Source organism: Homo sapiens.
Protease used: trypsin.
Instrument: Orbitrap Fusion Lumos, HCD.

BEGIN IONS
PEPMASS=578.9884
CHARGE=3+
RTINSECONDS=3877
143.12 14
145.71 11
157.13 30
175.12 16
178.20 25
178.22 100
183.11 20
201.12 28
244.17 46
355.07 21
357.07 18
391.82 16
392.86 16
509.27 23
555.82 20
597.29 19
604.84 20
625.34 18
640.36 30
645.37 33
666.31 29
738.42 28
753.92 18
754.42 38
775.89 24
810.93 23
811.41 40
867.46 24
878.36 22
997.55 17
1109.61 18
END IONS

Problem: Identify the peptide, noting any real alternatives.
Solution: EVLNAVK[+114.0429]ELELAHR (almost certain)

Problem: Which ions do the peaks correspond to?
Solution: 175.12 is y1 | 201.12 is a2 | 509.27 is b5-18 | 555.82 is b9(2+) | 604.84 is y9(2+) | 625.34 is y5 | 640.36 is y10(2+) | 738.42 is y6 | 753.92 is y12(2+) | 867.46 is y7 | 997.55 is b8 | 1109.61 is y8

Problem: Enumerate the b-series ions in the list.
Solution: b8 and b9.

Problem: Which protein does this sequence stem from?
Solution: RNA polymerase-associated protein CTR9 homolog (CTR9, Q6PD62), residues 778 to 791.

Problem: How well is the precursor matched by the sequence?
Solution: Theoretical m/z 578.9881; mass error +0.5 ppm.